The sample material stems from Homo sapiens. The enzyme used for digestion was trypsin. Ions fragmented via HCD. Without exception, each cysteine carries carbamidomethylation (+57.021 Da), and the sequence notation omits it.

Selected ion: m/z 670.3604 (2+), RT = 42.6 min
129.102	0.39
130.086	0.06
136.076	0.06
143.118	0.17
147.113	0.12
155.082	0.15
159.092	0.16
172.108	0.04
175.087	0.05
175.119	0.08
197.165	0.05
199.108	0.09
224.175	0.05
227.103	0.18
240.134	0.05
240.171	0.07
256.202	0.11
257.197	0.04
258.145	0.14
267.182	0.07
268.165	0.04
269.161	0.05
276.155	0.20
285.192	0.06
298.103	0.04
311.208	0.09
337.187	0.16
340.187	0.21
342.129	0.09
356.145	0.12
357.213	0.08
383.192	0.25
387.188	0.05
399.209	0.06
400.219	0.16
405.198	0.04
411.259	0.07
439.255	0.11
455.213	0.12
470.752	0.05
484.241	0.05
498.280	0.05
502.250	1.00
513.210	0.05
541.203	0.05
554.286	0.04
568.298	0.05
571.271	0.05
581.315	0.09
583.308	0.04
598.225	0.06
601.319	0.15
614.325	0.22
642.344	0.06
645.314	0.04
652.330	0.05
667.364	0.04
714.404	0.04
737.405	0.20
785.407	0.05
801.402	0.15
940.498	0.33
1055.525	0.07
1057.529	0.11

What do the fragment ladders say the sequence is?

The precursor's neutral mass is 1338.706 Da, given m/z 670.3604 and charge 2+.

Stepping through the y ions from the C-terminus, beginning from water plus a proton (19.018):
y1 147.113: +128.095 = K
y2 276.155: +129.042 = E
y3 405.198: +129.043 = E
y4 502.250: +97.052 = P
y5 601.319: +99.069 = V
y6 714.404: +113.085 = L/I
y8 940.498: +226.094 = maybe E + P; order not shown
y9 1055.525: +115.027 = D
How far from the last y ion to MH+? 284.19 = maybe K + R; order not shown

b ions, from the N-terminus, starting at a proton (1.007):
b1 172.108: +171.101 = K with the terminal +43.01
b2 285.192: +113.084 = L/I
b3 400.219: +115.027 = D

Partial sequence: (carb)-KLD[226.094 Da]LVPEEK. Any L could be I.

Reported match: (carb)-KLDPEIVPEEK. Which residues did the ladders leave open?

226.094: PE, 226.095 by calculation
The whole peptide comes to 1338.703 Da, against 1338.706 measured.

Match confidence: firm
Fragment annotation: y4+ 502.250 | y1-H2O+ 129.102 | y8+ 940.498 | b3-NH3+ 383.192 | internal-PEI 340.187 | y2+ 276.155 | internal-PE 227.103 | b3+ 400.219 | y5+ 601.319 | y2-H2O+ 258.145 | internal-PEE 356.145 | y1+ 147.113 | internal-LDPE 455.213 | internal-PEIV 439.255 | internal-DPE 342.129 | internal-PE-CO 199.108 | b2-H2O+ 267.182 | y9+ 1055.525 | y1-NH3+ 130.086 | b2+ 285.192 | y4-H2O+ 484.241 | y8++ 470.752 | y3-H2O+ 387.188 | y6+ 714.404 | a2+ 257.197 | b2-NH3+ 268.165 | y3+ 405.198 | b1+ 172.108 | y5-H2O+ 583.308